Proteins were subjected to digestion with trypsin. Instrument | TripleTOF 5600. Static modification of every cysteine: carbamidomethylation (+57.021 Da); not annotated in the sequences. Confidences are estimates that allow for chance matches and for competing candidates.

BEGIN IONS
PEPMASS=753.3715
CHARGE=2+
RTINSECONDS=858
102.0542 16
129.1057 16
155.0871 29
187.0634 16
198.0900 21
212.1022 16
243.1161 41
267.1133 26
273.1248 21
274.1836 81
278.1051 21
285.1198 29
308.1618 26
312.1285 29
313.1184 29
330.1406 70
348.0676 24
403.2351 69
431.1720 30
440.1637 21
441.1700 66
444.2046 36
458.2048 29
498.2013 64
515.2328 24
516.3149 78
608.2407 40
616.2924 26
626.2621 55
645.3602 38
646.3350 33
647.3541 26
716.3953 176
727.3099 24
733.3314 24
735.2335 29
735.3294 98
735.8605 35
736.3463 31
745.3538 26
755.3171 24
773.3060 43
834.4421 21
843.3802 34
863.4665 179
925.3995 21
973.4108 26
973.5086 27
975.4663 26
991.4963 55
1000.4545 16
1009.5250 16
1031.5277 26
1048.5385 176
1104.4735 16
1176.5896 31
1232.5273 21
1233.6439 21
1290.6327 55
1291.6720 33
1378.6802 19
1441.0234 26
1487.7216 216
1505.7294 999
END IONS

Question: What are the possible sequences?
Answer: QSGGQGQFAEIEVR
Conf.: very high

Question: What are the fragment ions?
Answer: [(274.1836, "y2+ +VR"), (403.2351, "y3+ +E"), (516.3149, "y4+ +I"), (645.3602, "y5+ +E"), (716.3953, "y6+ +A"), (863.4665, "y7+ +F"), (1048.5385, "y9+ +GQ"), (1176.5896, "y10+ +Q"), (1233.6439, "y11+ +G"), (1290.6327, "y12+ +G"), (273.1248, "b3+ +QSG"), (330.1406, "b4+ +G"), (458.2048, "b5+ +Q"), (973.5086, "y8-H2O+"), (1031.5277, "y9-NH3+"), (198.0900, "b2-H2O+"), (312.1285, "b4-H2O+"), (313.1184, "b4-NH3+"), (441.1700, "b5-NH3+"), (498.2013, "b6-NH3+"), (626.2621, "b7-NH3+"), (773.3060, "b8-NH3+"), (843.3802, "b9-H2O+"), (973.4108, "b10-NH3+"), (1505.7294, "precursor+"), (102.0542, "imm. E")]

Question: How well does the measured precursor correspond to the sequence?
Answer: Error +0.9 ppm vs. calculated m/z 753.3708.

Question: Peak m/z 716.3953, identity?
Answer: m/z 716.3953, ion y6+, the last 6 residues (AEIEVR), charge 1+.